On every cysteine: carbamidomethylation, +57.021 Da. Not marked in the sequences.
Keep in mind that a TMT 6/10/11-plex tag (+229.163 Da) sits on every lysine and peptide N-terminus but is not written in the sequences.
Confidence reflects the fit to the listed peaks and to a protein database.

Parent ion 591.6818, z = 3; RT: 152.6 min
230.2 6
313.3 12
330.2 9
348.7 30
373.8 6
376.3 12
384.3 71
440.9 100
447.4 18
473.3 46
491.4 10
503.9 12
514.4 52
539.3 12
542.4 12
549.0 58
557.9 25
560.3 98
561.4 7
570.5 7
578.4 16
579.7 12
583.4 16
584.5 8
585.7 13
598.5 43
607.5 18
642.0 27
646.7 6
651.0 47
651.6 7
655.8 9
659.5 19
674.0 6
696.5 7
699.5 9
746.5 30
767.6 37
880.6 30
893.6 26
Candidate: unidentified
Neutral mass: 1772.024 Da

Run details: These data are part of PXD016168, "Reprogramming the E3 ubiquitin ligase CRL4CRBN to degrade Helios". Sample: Homo sapiens. Sample conditions: run type: fraction series; strain: Jurkat; material: cells; health: T-cell acute lymphoblastic leukemia cell line; time: 4 hours; tmt channels: vehicle (DMSO) x3, ALV1 1 µM, ALV2 1 µM; fraction: 10. Proteins were digested with trypsin. Instrument: Orbitrap Fusion Lumos; fragmentation: CID. Expect fragment mass errors of up to 0.5 m/z.